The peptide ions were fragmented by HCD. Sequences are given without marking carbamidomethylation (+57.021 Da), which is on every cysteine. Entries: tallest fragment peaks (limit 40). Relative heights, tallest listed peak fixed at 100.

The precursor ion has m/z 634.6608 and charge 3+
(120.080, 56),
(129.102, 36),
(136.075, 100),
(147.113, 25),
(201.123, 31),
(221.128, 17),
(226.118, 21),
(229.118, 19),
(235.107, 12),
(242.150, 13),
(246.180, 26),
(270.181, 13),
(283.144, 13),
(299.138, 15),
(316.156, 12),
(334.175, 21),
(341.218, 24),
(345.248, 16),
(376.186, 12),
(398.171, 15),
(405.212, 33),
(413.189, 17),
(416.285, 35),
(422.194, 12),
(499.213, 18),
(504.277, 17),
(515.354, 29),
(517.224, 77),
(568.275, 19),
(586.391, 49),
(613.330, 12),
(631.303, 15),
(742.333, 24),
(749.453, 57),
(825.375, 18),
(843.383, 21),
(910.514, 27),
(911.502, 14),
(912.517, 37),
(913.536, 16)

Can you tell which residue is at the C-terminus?
Lysine (K).

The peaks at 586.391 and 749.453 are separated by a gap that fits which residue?
Gap of 163.062 observed, consistent with residue mass 163.063 for tyrosine (Y).

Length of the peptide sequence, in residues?
17 residues in total.

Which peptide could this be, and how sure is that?
GSKEDPQTFYYAVAVVK
Posterior probability: 99%
Also possible: none close

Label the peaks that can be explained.
120.080 -> imm F, 129.102 -> y1-18, 136.075 -> imm Y, 147.113 -> y1, 226.118 -> int(PQ), 235.107 -> int(YA), 242.150 -> int(AVA), 246.180 -> y2, 270.181 -> int(VAV), 334.175 -> int(YAV), 341.218 -> int(AVAV), 345.248 -> y3, 398.171 -> int(YYA), 405.212 -> int(YAVA), 413.189 -> b8-18^2+, 416.285 -> y4, 422.194 -> b8^2+, 499.213 -> b5-18, 515.354 -> y5, 517.224 -> b5, 586.391 -> y6, 742.333 -> b7, 749.453 -> y7, 825.375 -> b8-18, 843.383 -> b8, 912.517 -> y8

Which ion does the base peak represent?
It is imm Y at m/z 136.075: the immonium ion of tyrosine.

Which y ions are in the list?
y1, y2, y3, y4, y5, y6, y7 and y8.

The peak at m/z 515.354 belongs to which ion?
m/z 515.354 is labelled y5, which refers to the last 5 residues (VAVVK), charge 1+.